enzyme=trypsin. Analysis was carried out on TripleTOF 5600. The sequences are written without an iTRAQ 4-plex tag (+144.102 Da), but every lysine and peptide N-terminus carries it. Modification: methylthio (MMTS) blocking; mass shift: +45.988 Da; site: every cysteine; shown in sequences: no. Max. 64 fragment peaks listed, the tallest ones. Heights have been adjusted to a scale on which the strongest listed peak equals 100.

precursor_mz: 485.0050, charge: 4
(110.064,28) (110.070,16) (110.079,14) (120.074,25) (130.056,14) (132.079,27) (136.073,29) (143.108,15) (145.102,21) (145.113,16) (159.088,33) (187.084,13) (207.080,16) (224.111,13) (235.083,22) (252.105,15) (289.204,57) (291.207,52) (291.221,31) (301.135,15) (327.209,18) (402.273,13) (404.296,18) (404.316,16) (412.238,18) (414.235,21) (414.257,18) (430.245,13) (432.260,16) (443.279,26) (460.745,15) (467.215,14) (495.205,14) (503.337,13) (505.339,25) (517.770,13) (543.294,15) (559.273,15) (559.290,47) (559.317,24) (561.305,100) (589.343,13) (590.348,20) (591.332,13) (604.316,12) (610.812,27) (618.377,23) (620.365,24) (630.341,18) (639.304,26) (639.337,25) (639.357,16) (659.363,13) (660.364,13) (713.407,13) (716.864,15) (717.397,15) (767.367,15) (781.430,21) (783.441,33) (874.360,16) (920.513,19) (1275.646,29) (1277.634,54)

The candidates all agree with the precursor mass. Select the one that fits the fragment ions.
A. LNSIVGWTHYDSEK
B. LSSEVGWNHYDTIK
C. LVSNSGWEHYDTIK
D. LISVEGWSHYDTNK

The answer is B.

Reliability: 0.99
Peaks accounted for:
imm. H	110.07
b2-18	327.21
y2	404.30
b3	432.26
y6^2+	460.75
y3	505.34
y7^2+	517.77
b4-18	543.29
b4	561.31
y8^2+	610.81
y4	620.37
b5	660.36
b6	717.40
b12^2+	767.37
y5	783.44
y6	920.51
y9	1277.63